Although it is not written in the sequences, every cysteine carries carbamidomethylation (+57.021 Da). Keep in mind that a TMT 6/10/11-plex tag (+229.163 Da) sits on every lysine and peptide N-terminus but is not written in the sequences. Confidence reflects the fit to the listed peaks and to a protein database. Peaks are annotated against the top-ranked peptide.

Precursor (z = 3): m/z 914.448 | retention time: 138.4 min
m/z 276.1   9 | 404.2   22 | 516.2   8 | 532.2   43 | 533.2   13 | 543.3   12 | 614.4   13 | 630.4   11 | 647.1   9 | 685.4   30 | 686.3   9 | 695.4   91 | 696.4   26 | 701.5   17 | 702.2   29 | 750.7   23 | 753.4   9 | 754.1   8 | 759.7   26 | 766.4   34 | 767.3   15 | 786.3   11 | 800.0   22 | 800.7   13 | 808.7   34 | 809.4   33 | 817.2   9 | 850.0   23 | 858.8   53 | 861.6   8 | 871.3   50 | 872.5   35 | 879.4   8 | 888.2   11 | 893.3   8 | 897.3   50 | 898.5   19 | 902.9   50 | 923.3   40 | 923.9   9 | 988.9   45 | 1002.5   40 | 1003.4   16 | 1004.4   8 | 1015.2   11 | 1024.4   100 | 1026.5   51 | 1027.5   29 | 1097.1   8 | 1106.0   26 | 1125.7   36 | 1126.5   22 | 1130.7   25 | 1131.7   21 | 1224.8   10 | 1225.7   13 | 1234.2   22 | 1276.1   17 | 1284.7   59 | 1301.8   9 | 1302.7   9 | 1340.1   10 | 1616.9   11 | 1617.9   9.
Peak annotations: [(276.1, "y(2) +TR"), (404.2, "y(3) +Q"), (532.2, "y(4) +Q"), (695.4, "y(5) +Y"), (766.4, "y(6) +A"), (897.3, "y(7) +M"), (1026.5, "y(8) +E"), (1125.7, "y(9) +V"), (543.3, "b(3) +LAE"), (614.4, "b(4) +A"), (685.4, "b(5) +A"), (871.3, "b(6) +W"), (1002.5, "b(7) +M"), (1130.7, "b(8) +Q"), (1301.8, "b(10) +GN"), (702.2, "b(11)(2+) +T"), (759.7, "b(12)(2+) +D"), (1616.9, "b(13) +V"), (808.7, "b(13)(2+)"), (858.8, "b(14)(2+) +V"), (923.3, "b(15)(2+) +E"), (988.9, "b(16)(2+) +M"), (1024.4, "b(17)(2+) +A"), (1106.0, "b(18)(2+) +Y"), (879.4, "y(7)-H2O"), (800.0, "b(13)-H2O(2+)"), (1015.2, "b(17)-H2O(2+)"), (1224.8, "y(10) or b(20)-H2O(2+)"), (533.2, "y(4) M+1"), (686.3, "b(5) M+1"), (696.4, "y(5) M+1"), (767.3, "y(6) M+1"), (898.5, "y(7) M+1"), (1003.4, "b(7) M+1"), (1027.5, "y(8) M+1"), (1126.5, "y(9) M+1"), (1131.7, "b(8) M+1"), (1302.7, "b(10) M+1"), (1617.9, "b(13) M+1")]
Top hit: LAEAAWMQGNTDVVEMAYQQTR
How sure: 0.99
PTMs: only the fixed ones
Molecular formula: C115[13C]4H186N31[15N]O38S2
Monoisotopic mass: 2740.3152 Da
Intensity explained: 72%
Protein match: Coatomer subunit alpha (CopA) (PAPYR_4014, A0ABQ8UL54)

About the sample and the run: Sample organism: Paratrimastix pyriformis. Sample conditions: material: cells; tmt channels: differential centrifugation subcellular fractions (LOPIT). The protein sample was treated with trypsin for digestion. Fragmentation by CID; spectra measured on Orbitrap Fusion. Fragment m/z values are accurate only to about 0.5.